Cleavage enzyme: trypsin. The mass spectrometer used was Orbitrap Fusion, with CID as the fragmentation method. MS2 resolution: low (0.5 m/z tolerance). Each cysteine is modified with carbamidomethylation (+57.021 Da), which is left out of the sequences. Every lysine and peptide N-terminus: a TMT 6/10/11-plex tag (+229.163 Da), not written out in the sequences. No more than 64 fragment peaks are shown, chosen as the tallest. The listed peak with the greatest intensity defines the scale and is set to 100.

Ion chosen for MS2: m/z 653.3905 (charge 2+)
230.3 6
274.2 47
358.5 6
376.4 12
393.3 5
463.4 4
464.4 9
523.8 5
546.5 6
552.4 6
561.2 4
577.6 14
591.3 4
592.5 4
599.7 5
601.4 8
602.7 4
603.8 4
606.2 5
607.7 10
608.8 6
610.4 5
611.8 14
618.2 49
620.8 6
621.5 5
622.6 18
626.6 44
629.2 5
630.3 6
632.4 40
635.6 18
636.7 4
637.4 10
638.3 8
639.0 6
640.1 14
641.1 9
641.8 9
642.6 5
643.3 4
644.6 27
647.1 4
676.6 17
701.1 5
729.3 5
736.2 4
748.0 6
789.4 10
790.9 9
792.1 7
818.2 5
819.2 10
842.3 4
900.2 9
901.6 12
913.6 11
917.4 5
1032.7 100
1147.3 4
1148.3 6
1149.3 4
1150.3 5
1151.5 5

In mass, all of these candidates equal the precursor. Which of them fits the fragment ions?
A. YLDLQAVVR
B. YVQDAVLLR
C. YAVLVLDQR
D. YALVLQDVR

D; YALVLQDVR.

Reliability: 99%
Labelled peaks:
274.2	y2
393.3	b1
464.4	b2
577.6	b3
644.6	prec-H2O^2
676.6	b4
789.4	b5
913.6	y8
1032.7	b7